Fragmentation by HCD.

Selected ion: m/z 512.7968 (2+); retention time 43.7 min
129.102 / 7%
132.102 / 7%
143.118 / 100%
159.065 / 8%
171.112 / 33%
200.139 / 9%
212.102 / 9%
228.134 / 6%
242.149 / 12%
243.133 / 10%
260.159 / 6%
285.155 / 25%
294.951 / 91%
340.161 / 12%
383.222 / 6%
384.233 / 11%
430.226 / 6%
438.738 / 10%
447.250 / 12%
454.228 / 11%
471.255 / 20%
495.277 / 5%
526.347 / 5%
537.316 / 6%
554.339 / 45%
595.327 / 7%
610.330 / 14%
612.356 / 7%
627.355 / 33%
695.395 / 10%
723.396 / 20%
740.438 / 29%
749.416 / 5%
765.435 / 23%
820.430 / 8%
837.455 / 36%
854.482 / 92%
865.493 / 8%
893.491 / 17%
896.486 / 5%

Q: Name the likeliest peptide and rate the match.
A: GLNLRPNQL
Match probability: 0.99

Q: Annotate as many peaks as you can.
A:
132.102  y1
143.118  a2
171.112  b2
200.139  internal-LN-CO
212.102  internal-PN
228.134  internal-LN
242.149  y2-H2O
243.133  y2-NH3
260.159  y2
285.155  b3
340.161  internal-PNQ
383.222  b7²⁺
384.233  internal-NLR
438.738  b8-NH3²⁺
447.250  b8²⁺
454.228  y4-NH3
471.255  y4
526.347  a5
537.316  b5-NH3
554.339  b5
610.330  y5-NH3
627.355  y5
740.438  y6
765.435  b7
837.455  y7-NH3
854.482  y7
865.493  a8
893.491  b8